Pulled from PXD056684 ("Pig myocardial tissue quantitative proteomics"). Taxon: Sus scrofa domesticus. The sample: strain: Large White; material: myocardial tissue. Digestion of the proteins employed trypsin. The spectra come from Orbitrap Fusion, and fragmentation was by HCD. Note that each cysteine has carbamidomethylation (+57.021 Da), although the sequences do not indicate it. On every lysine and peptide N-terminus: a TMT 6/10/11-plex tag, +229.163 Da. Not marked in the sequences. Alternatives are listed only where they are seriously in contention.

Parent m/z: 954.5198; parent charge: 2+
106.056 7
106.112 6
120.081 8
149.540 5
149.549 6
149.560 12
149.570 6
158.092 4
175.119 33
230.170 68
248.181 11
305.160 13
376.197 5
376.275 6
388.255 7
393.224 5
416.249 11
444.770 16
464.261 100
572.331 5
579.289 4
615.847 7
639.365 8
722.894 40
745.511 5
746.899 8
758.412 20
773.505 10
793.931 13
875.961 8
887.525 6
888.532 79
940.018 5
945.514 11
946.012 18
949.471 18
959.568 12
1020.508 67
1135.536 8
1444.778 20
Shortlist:
1. WKDAPSSVDAAFR: 0.99
Modified residues: only the fixed ones
Matched intensity: 86%
Backbone bonds with an ion: 11 of 12
Source protein: Hemopexin (HPX, A0A8D2AD74)
Residues: 92-104
Measured neutral mass: 1907.025 Da
Order taken from the database: P5-S6
What each peak is: {"immonium F": 120.081, "y1-NH3": 158.092, "y1": 175.119, "whole tag": 230.170, "y2-NH3": 305.160, "y3-NH3": 376.197, "a1": 388.255, "y3": 393.224, "b1": 416.249, "y4": 464.261, "b6 2+": 572.331, "y5": 579.289, "b7 2+": 615.847, "b9 2+": 722.894, "a2": 745.511, "y12 2+": 746.899, "b10 2+": 758.412, "b2": 773.505, "b11 2+": 793.931, "b3": 888.532, "precursor-H2O 2+": 945.514, "precursor-NH3 2+": 946.012, "y9": 949.471, "b4": 959.568, "y10": 1020.508, "y11": 1135.536, "b9": 1444.778}